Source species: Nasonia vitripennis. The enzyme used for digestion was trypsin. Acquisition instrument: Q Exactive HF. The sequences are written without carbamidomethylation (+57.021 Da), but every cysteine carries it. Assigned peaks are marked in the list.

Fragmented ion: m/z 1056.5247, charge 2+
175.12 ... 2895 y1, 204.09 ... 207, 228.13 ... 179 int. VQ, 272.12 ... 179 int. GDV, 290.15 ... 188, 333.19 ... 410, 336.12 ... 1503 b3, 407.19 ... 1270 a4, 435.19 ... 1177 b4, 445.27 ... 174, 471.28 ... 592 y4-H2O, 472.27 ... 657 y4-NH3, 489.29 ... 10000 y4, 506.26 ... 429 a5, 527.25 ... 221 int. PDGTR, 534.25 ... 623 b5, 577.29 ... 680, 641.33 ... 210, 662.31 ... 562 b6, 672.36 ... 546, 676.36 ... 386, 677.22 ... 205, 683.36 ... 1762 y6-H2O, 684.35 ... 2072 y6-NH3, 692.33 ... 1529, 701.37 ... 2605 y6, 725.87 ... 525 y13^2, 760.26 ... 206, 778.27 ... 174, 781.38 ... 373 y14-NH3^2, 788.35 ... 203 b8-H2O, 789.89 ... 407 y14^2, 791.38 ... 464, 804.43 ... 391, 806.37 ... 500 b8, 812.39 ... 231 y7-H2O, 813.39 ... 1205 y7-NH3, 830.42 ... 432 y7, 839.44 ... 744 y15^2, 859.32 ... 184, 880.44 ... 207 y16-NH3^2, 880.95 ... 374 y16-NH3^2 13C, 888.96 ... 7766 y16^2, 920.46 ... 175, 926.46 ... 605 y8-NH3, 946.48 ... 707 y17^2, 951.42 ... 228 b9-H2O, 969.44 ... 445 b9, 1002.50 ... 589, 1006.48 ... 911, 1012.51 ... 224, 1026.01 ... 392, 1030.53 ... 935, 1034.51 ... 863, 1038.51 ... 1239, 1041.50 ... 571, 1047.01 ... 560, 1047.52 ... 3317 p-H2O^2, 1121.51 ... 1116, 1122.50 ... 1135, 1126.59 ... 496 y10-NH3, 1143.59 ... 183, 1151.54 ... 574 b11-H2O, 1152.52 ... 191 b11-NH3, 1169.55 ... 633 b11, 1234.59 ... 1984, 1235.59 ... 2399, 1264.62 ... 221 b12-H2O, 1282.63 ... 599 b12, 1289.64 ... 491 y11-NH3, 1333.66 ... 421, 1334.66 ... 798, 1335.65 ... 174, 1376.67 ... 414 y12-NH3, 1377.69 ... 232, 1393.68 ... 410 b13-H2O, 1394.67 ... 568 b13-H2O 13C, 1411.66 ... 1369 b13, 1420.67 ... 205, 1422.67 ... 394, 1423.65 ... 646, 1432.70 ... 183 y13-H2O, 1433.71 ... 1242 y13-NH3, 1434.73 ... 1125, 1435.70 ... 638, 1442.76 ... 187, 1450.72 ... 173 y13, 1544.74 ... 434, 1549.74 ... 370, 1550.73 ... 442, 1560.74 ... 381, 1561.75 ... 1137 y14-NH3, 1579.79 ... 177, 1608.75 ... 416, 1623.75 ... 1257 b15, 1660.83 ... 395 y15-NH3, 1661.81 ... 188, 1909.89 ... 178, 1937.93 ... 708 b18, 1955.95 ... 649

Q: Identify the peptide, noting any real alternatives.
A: YGDVVQGSYSLIEPDGTRR
Assignment confidence: 0.99

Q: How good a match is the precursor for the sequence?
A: With a calculated m/z of 1056.5214, the error comes to +3.1 ppm.